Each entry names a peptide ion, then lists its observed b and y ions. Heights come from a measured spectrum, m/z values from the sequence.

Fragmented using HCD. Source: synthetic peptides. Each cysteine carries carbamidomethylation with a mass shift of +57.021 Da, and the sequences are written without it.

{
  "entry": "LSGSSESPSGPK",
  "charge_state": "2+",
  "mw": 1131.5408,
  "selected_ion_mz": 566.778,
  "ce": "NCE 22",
  "masses": [201.123,244.166,258.145,301.187,345.177,394.693,432.209,438.209,466.720,485.272,510.236,561.251,572.304,648.284,701.346,788.378,875.411,889.390,932.432,1019.464],
  "heights": [60.0,2.0,4.0,3.0,15.0,3.0,5.0,3.0,16.0,12.0,27.0,9.0,28.0,3.0,24.0,41.0,17.0,2.0,100.0,39.0],
  "annotation": ["b2","y2","b3","y3","b4","y8++","b5","y9++","y10++","y5","y11++","b6","y6","b7","y7","y8","y9","b10","y10","y11"]
}

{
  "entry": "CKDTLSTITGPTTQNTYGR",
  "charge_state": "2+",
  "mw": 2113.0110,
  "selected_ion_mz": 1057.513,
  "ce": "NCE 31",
  "masses": [175.119,232.140,289.133,395.204,404.160,496.251,505.208,610.294,618.292,705.324,738.353,806.371,839.401,919.455,1020.503,1037.501,1077.525,1094.522,1195.570,1308.654,1409.702,1496.734,1609.818,1710.866],
  "heights": [4.3,4.3,21.3,4.3,25.5,6.4,14.9,4.3,34.0,14.9,4.3,10.6,8.5,31.9,14.9,38.3,10.6,80.9,100.0,25.5,14.9,42.6,4.3,4.3],
  "annotation": ["y1","y2","b2","y3","b3","y4","b4","y5","b5","b6","y6","b7","y7","b8","b9","y9","b10","y10","y11","y12","y13","y14","y15","y16"]
}

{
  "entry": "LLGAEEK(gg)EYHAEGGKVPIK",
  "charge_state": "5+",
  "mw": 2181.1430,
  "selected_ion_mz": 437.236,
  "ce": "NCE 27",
  "masses": [147.113,179.128,227.175,228.663,260.197,284.197,345.870,349.732,355.234,357.250,400.224,443.238,449.771,456.318,518.301,523.951,566.965,599.833,609.307,609.979,633.658,641.434,641.658,652.666,664.354,698.456,785.423,827.499,849.944,898.536,914.465],
  "heights": [58.0,19.0,38.0,9.0,16.0,10.0,4.0,11.0,7.0,100.0,19.0,5.0,15.0,12.0,44.0,29.0,19.0,30.0,6.0,23.0,44.0,6.0,5.0,66.0,27.0,20.0,19.0,14.0,13.0,15.0,11.0],
  "annotation": ["y1","y3++","b2","y4++","y2","b3","y10+++","y7++","b4","y3","y11+++","y12+++","y9++","y4","y10++","y13+++","y14+++","y11++","b16+++","y15+++","y16+++","y6","b17+++","y17+++","y12++","y7","y13++","y8","y14++","y9","y15++"]
}

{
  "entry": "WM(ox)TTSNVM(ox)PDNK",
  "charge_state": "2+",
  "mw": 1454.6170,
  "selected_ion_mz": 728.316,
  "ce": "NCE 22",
  "masses": [147.113,261.156,334.122,376.183,435.170,473.235,536.217,620.271,623.249,635.276,737.292,833.382,836.361,920.414,983.396,1021.462,1122.510,1195.476,1269.545,1309.519],
  "heights": [3.0,17.0,55.0,2.0,11.0,100.0,5.0,29.0,2.0,7.0,4.0,10.0,8.0,19.0,26.0,18.0,73.0,6.0,4.0,3.0],
  "annotation": ["y1","y2","b2","y3","b3","y4","b4","y5","b5","y11++","b6","y7","b7","y8","b8","y9","y10","b10","y11","b11"]
}

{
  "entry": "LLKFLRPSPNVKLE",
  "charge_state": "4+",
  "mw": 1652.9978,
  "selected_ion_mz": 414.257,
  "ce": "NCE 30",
  "masses": [148.060,227.175,244.658,261.145,319.208,350.205,355.270,386.266,389.239,434.792,478.308,488.308,502.339,520.298,526.834,576.840,583.856,602.351,633.390,650.375,771.524,1039.589],
  "heights": [21.0,21.0,4.0,22.0,6.0,2.0,3.0,12.0,47.0,2.0,100.0,22.0,5.0,4.0,3.0,7.0,10.0,12.0,9.0,3.0,3.0,4.0],
  "annotation": ["y1","b2","y4++","y2","b8+++","y6++","b3","b6++","y3","b7++","b8++","y4","b4","y9++","b9++","y10++","b10++","y5","b11++","y11++","b6","y9"]
}

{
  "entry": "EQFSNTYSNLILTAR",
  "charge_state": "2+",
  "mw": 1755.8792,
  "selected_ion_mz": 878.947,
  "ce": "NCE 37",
  "masses": [175.119,246.156,258.108,347.204,405.177,460.288,573.372,686.456,800.499,887.531,1050.594,1151.642,1265.685,1352.717,1499.785],
  "heights": [67.4,22.1,64.2,51.6,8.4,76.9,47.4,23.2,28.4,100.0,94.7,61.0,45.3,65.3,40.0],
  "annotation": ["y1","y2","b2","y3","b3","y4","y5","y6","y7","y8","y9","y10","y11","y12","y13"]
}

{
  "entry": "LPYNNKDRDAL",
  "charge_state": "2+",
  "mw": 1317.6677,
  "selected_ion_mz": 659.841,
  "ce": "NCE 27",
  "masses": [211.144,374.207,473.241,474.267,488.250,501.262,554.773,558.775,589.294,594.294,602.293,603.299,717.389,730.388,831.432,845.415,945.475,1108.538,1205.591],
  "heights": [6.0,2.0,2.0,5.0,2.0,2.0,17.0,9.0,5.0,18.0,2.0,100.0,4.0,1.0,5.0,2.0,12.0,16.0,4.0],
  "annotation": ["b2","b3","y8++","y4","b4","b8++","y9++","b9++","y5","b10++","b5","y10++","y6","b6","y7","b7","y8","y9","y10"]
}

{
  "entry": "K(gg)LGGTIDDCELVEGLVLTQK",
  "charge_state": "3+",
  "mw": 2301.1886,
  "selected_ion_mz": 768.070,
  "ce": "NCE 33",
  "masses": [147.113,275.171,356.229,376.219,400.219,413.251,457.733,470.272,489.303,537.748,571.320,588.372,602.269,658.811,684.404,701.456,708.345,758.477,799.431,887.520,914.458,986.588,1074.488,1099.672,1203.531,1228.715,1316.615,1415.683],
  "heights": [15.0,19.0,21.0,77.0,6.0,9.0,8.0,6.0,62.0,6.0,18.0,36.0,18.0,7.0,27.0,13.0,2.0,86.0,17.0,100.0,28.0,57.0,13.0,16.0,45.0,4.0,18.0,3.0],
  "annotation": ["y1","y2","b2","y3","b7++","b3","b8++","b4","y4","b9++","b5","y5","b10++","b11++","b6","y6","b12++","y7","b7","y8","b8","y9","b9","y10","b10","y11","b11","b12"]
}

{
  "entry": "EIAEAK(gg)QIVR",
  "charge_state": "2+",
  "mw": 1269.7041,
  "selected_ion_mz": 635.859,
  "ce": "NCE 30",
  "masses": [175.119,243.134,274.187,314.171,387.271,414.756,443.214,479.277,514.251,514.796,515.330,571.338,756.389,757.468,828.505,957.548,1028.585],
  "heights": [34.0,33.0,22.0,12.0,27.0,26.0,10.0,5.0,5.0,51.0,47.0,5.0,7.0,48.0,84.0,51.0,100.0],
  "annotation": ["y1","b2","y2","b3","y3","y6++","b4","y7++","b5","y8++","y4","y9++","b6","y5","y6","y7","y8"]
}

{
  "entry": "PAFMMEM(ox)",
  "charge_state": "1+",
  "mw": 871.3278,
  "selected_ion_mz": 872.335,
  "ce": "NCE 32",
  "masses": [166.053,169.097,295.096,316.166,426.136,447.206,557.177,578.247,704.245,707.289],
  "heights": [16.0,41.0,14.0,100.0,16.0,44.0,6.0,15.0,4.0,11.0],
  "annotation": ["y1","b2","y2","b3","y3","b4","y4","b5","y5","b6"]
}